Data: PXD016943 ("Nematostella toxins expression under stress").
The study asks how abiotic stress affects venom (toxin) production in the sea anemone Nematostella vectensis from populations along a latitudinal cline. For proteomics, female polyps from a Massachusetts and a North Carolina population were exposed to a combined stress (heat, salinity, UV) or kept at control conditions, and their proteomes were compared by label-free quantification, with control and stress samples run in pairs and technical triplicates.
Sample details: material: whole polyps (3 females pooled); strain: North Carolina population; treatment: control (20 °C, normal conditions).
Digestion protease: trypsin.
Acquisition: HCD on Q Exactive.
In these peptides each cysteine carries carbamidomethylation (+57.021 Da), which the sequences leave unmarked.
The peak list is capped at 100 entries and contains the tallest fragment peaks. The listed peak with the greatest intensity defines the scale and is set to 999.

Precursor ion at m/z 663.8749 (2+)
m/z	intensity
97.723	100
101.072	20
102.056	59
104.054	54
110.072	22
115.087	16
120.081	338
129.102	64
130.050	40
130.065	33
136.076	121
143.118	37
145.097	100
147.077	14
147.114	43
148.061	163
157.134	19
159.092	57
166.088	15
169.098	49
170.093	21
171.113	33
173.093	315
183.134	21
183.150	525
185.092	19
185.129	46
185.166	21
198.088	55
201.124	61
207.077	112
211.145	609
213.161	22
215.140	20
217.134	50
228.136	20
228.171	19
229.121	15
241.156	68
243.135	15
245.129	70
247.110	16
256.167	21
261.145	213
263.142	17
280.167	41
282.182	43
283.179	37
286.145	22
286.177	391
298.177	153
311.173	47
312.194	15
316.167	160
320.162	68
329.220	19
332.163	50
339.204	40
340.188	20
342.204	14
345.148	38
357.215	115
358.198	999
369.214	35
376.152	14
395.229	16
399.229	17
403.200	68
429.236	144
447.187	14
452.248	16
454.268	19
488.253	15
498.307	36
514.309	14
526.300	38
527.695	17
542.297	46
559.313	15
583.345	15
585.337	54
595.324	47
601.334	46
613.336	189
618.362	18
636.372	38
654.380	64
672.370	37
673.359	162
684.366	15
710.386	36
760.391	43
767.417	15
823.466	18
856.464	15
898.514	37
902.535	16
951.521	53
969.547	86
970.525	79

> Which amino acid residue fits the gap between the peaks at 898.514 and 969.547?
The two peaks differ by 71.033; this matches alanine (A), residue mass 71.037.

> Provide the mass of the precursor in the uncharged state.
Mass (neutral) 1325.735 Da, computed as (m/z − 1.00728) × 2.

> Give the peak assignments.
y1 +E	148.061
y2 +L	261.145
y3 +P	358.198
y4 +A	429.236
y6 +PF	673.359
y7 +S	760.391
y9 +PL	970.525
b2 +TA	173.093
b3 +L	286.177
b4 +A	357.215
b5 +P	454.268
b7 +LS	654.380
b9 +PF	898.514
b10 +A	969.547
y1-18	130.050
y2-18	243.135
y3-18	340.188
b4-18	339.204
b7-18	636.372
a2	145.097
a4	329.220
int. AL-28	157.134
int. AP	169.098
int. PL-28	183.150
int. SP	185.092
int. AL	185.129
int. LS	201.124
int. PL	211.145
int. PF-28	217.134
int. PF	245.129
int. ALA	256.167
int. PLS-18	280.167
int. LAP	282.182
int. PLS	298.177
int. PFA	316.167
int. SPF	332.163
int. APLS	369.214
int. PLSP	395.229
int. SPFA	403.200
int. PLSPF	542.297
int. PLSPFA	613.336
E immonium	102.056
F immonium	120.081

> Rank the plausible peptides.
TALAPLSPFAPLE - high, 99%

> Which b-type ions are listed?
b2, b3, b4, b5, b7, b9 and b10.

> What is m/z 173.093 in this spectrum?
The signal at m/z 173.093 corresponds to b2, namely the first 2 residues (TA), charge 1+.

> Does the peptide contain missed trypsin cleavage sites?
No, none.